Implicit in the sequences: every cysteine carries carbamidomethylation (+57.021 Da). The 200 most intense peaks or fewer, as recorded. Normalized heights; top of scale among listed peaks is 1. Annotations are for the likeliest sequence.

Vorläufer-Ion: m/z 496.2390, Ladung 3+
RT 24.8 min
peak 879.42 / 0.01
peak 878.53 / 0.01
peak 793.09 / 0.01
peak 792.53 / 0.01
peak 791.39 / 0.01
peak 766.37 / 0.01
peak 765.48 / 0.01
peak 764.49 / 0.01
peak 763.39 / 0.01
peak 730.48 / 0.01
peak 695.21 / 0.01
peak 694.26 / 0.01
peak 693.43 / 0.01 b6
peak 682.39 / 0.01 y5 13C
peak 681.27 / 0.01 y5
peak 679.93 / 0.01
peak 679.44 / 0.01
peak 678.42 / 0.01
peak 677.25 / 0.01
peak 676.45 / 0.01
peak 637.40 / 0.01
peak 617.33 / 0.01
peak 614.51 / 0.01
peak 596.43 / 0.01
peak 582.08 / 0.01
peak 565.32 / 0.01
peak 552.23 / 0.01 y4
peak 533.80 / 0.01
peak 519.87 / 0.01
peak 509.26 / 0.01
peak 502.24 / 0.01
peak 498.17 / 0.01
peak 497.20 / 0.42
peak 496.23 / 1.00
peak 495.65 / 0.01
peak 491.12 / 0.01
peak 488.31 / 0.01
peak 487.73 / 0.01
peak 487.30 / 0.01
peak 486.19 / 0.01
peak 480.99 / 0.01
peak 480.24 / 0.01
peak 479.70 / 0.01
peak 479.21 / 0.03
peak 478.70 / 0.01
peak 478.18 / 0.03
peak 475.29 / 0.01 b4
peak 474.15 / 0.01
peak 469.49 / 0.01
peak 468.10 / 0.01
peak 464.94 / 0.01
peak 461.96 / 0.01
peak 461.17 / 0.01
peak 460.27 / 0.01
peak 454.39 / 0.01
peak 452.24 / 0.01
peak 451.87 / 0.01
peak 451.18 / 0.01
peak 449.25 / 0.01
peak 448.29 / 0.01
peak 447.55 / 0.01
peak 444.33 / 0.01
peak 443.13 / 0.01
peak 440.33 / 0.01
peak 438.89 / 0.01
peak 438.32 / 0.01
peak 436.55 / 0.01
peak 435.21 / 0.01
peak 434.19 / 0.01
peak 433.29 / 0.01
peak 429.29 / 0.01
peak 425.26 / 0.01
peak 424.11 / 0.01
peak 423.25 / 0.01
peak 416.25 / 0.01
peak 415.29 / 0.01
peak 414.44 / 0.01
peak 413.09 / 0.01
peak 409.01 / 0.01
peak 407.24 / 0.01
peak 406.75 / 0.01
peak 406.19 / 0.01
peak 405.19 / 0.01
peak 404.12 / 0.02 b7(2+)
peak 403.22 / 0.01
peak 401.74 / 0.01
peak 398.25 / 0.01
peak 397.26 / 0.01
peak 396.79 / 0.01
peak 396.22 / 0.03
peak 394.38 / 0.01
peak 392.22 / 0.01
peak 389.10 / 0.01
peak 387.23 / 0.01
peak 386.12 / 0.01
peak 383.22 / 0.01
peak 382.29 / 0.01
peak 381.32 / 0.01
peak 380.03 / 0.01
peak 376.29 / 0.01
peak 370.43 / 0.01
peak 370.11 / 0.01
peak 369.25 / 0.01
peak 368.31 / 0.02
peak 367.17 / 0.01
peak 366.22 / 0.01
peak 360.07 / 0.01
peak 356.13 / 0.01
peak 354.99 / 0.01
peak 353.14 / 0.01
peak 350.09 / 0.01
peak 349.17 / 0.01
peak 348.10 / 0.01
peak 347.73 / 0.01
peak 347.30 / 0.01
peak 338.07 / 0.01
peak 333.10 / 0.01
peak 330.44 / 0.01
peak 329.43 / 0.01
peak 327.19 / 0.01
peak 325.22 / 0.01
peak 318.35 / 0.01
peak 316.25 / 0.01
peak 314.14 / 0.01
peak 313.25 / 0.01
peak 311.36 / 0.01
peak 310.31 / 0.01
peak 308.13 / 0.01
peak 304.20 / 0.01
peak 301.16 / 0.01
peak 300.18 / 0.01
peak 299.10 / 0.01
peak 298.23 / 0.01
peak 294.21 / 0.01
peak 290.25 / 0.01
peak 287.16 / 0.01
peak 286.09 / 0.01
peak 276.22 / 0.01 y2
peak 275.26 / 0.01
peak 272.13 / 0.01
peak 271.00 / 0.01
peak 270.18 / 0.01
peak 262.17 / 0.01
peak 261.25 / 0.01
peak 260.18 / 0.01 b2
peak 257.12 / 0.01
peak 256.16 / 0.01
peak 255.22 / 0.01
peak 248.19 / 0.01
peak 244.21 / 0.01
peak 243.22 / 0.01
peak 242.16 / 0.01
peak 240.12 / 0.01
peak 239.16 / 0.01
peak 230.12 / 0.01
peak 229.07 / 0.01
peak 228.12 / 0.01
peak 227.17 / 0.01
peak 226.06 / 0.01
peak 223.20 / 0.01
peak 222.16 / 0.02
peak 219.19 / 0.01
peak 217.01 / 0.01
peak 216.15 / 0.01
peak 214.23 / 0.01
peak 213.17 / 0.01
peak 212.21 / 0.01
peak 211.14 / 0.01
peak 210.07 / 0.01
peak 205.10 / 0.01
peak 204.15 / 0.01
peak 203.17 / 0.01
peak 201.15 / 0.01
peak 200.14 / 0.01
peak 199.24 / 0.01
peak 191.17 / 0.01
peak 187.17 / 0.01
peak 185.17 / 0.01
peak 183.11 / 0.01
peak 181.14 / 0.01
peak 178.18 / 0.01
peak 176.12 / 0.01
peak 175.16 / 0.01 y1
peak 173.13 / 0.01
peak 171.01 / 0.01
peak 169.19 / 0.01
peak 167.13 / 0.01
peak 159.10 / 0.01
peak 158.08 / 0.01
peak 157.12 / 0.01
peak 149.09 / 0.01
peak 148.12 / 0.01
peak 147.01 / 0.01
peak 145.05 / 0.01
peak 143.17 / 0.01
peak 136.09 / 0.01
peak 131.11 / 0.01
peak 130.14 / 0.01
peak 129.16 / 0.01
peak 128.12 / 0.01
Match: MKSQAFIEM[Oxidation]ETR (90%)
Modifications: oxidation on M9; Elemental formula: C62H103N17O21S2; Precursor error: -0.3 ppm; Cleavages seen: 7 of 11; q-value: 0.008; Neutral mass: 1485.695 Da

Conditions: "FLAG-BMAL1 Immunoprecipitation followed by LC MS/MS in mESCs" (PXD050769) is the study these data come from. The origin of the sample is Mus musculus. Experimental condition: strain: embryonic stem cells; material: nuclear extract; genotype: FLAG-BMAL1 expressing; treatment: anti-FLAG immunoprecipitation; extract: anti-FLAG pull-down, on-bead tryptic digest. Peptides were produced with trypsin as the protease. Recorded with HCD fragmentation (instrument: LTQ Orbitrap). Fragment tolerance: 0.5 m/z.